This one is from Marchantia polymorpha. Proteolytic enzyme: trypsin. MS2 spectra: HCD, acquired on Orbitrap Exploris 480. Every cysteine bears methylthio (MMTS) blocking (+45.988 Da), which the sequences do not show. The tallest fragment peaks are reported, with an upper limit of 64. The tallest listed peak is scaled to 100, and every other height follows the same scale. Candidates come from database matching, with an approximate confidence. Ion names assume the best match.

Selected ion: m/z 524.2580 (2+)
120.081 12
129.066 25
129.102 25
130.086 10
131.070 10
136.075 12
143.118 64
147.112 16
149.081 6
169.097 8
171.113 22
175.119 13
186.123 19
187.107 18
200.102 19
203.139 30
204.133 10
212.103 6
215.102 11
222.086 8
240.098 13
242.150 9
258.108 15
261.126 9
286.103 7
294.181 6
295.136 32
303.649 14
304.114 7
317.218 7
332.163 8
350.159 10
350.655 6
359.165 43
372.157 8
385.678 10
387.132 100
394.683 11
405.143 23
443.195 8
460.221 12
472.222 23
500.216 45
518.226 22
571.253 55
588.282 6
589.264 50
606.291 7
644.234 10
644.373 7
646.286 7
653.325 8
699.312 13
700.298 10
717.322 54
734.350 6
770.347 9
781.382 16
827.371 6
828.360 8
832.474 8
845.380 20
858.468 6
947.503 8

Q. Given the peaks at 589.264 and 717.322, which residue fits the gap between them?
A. The gap equals 128.058 and corresponds to glutamine (Q), which has a residue mass of 128.059.

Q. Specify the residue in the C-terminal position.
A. A = alanine.

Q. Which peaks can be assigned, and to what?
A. [(129.066, "int. AG"), (143.118, "int. GI-CO"), (171.113, "int. GI"), (200.102, "int. AQ"), (203.139, "y2"), (240.098, "b2-H2O"), (242.150, "y3-H2O"), (258.108, "b2"), (261.126, "int. M(+15.99)L"), (332.163, "int. M(+15.99)LA"), (387.132, "b3-H2O"), (405.143, "b3"), (460.221, "int. QM(+15.99)LA"), (500.216, "b4-H2O"), (518.226, "b4"), (571.253, "b5-H2O"), (589.264, "b5"), (653.325, "b6-CH4SO"), (699.312, "b6-H2O"), (700.298, "b6-NH3"), (717.322, "b6"), (770.347, "b7-H2O"), (781.382, "b8-CH4SO"), (827.371, "b8-H2O"), (828.360, "b8-NH3"), (845.380, "b8")]

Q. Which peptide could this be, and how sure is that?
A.
* EQM(+15.99)LAQAGIA (0.99)